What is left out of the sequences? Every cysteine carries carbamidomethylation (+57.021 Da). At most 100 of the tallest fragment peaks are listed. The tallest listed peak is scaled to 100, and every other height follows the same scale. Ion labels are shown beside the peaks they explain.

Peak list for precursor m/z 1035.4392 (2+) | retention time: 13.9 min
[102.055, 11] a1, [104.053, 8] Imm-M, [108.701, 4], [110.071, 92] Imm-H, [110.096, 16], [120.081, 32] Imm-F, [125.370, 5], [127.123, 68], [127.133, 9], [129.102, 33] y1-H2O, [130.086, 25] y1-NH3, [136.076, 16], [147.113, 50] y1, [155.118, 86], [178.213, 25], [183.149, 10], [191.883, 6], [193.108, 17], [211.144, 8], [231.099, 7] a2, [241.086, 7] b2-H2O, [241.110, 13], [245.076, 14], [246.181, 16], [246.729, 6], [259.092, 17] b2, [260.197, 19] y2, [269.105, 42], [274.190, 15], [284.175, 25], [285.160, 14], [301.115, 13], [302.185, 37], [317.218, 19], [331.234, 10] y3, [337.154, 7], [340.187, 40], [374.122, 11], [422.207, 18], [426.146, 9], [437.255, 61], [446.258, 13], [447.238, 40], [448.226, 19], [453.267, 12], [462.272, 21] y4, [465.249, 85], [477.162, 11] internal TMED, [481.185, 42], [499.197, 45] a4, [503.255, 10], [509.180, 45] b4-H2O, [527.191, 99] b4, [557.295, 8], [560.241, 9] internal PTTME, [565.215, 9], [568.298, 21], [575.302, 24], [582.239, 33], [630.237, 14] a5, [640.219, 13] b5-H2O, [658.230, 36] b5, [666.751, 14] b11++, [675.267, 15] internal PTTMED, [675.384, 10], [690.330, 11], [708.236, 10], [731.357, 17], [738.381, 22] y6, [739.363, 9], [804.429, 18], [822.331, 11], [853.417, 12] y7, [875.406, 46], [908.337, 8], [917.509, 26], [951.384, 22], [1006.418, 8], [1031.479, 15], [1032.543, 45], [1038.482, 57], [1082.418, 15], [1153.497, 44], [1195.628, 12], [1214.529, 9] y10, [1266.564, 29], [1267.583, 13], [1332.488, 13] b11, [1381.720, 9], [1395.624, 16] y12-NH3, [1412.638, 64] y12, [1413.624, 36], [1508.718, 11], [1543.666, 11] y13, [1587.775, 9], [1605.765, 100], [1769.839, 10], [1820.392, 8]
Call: EEMHMPTTMEDFEMALK
Certainty: 99%
PTMs: none; Precursor error: +1.2 ppm; Intensity explained: 33%; Cleavages seen: 10 of 16; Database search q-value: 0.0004; Observed mass: 2068.864 Da

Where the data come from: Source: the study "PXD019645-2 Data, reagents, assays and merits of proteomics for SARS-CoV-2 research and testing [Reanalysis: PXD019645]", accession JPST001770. Proteins were proteolysed with trypsin. Mass spectrometer: Orbitrap Fusion Lumos.